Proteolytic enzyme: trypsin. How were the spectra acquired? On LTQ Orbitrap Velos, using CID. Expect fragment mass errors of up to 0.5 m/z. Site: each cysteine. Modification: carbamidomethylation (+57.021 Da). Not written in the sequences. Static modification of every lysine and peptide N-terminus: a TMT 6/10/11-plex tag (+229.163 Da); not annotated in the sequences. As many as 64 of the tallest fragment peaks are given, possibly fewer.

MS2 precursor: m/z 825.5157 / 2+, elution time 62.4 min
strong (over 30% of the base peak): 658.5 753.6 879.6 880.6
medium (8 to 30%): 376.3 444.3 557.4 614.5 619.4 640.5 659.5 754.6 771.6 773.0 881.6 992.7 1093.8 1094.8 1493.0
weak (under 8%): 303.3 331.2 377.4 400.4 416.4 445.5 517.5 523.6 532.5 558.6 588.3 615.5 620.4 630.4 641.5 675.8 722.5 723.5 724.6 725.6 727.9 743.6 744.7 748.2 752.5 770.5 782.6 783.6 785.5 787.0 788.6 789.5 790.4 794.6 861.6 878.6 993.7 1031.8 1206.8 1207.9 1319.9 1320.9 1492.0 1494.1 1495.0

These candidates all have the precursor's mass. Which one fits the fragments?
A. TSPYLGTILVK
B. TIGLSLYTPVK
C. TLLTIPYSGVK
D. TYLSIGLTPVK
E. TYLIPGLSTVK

Answer: C
Matches (b and y ions) = 4 for A, 6 for B, 15 for C, 4 for D and 3 for E.

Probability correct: 99%
What each peak is:
- 376.3: y1+
- 532.5: y3+
- 619.4: y4+
- 782.6: y5+
- 879.6: y6+
- 992.7: y7+
- 1093.8: y8+
- 1206.8: y9+
- 1319.9: y10+
- 331.2: b1+
- 444.3: b2+
- 557.4: b3+
- 658.5: b4+
- 771.6: b5+
- 1031.8: b7+
- 861.6: y6-H2O+
- 640.5: b4-H2O+
- 753.6: b5-H2O+
- 303.3: a1+
- 416.4: a2+
- 630.4: a4+
- 743.6: a5+
- 377.4: y1+ iso1
- 445.5: b2+ iso1
- 558.6: b3+ iso1
- 620.4: y4+ iso1
- 659.5: b4+ iso1
- 754.6: b5-H2O+ iso1
- 880.6: y6+ iso1
- 993.7: y7+ iso1
- 1094.8: y8+ iso1
- 1207.9: y9+ iso1
- 1320.9: y10+ iso1